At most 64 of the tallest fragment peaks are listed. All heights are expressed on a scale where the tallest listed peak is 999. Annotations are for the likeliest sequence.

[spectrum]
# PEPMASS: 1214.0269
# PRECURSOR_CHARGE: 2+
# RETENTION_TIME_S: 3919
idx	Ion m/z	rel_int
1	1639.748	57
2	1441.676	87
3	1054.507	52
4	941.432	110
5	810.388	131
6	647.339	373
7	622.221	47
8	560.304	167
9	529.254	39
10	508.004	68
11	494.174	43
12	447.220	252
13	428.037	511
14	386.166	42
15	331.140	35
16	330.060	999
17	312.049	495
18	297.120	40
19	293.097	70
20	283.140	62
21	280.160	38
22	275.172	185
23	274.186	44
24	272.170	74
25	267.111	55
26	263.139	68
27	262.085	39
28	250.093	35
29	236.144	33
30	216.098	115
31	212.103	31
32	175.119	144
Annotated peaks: 275.172 [y3 +GAK], 447.220 [y5 +GD], 560.304 [y6 +L], 647.339 [y7 +S], 810.388 [y8 +Y], 941.432 [y9 +M], 1054.507 [y10 +L], 1441.676 [y14], 216.098 [b2 +NT], 622.221 [b5-H2O]
Candidates: {"NTC(+57.02)TYC(+57.02)SVGC(+57.02)GLLMYSLGDGAK": "probable"}
Modifications: carbamidomethylation on C3, carbamidomethylation on C6 and carbamidomethylation on C10; Formula: C100H159N27O35S4; Monoisotopic mass: 2426.0375 Da; Mass error: +0.7 ppm; Explained intensity: 33%; Backbone bonds with an ion: 9 of 21; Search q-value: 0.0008; Residues the ladder does not order: N1-T2, C3-V8, G9-L12, G18-D19, G20-K22

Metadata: The sample was digested using trypsin.